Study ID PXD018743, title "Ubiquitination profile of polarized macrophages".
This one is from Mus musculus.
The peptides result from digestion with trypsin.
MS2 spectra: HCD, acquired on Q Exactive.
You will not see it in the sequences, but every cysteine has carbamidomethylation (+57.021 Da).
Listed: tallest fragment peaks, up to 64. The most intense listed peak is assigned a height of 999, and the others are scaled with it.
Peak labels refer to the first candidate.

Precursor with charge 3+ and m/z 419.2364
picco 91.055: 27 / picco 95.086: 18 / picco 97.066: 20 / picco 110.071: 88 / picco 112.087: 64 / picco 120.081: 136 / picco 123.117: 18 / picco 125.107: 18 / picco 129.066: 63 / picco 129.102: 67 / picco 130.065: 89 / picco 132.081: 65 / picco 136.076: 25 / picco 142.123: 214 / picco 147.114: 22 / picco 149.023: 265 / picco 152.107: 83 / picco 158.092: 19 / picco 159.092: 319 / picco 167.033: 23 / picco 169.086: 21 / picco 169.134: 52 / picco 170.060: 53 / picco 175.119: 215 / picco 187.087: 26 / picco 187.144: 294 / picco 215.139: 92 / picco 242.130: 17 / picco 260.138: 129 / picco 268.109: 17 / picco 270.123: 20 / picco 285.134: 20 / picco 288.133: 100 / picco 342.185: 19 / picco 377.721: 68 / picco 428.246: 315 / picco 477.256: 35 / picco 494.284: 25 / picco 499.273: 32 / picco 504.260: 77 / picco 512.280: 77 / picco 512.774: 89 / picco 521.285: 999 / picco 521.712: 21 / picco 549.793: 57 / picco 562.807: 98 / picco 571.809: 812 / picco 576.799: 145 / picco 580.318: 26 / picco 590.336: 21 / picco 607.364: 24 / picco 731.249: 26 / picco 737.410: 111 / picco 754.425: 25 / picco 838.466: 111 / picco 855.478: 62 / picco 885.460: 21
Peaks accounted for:
175.119  y1 +R
494.284  y3 +YR
607.364  y4 +L
377.721  y5 2+ +F
855.478  y6 +T
428.246  y6 2+
521.285  y7 2+ +W
571.809  y8 2+ +T
215.139  b2 +LT
158.092  y1-NH3
477.256  y3-NH3
590.336  y4-NH3
737.410  y5-NH3
512.280  y7-H2O 2+
512.774  y7-NH3 2+
562.807  y8-H2O 2+
187.144  a2
260.138  TW-CO internal
270.123  TW-H2O internal
288.133  TW internal
112.087  immonium R-NH3
120.081  immonium F
136.076  immonium Y
159.092  immonium W
Match: LTWTFLYRR (confident)
PTMs: none
Elemental formula: C61H90N16O13
Calculated monoisotopic mass: 1254.6873 Da
Mass error: +0.0 ppm
Protein: U5 small nuclear ribonucleoprotein 200 kDa helicase (Snrnp200, Q6P4T2)
Precursor neutral mass: 1254.687 Da
Specificity: one end was not made by the enzyme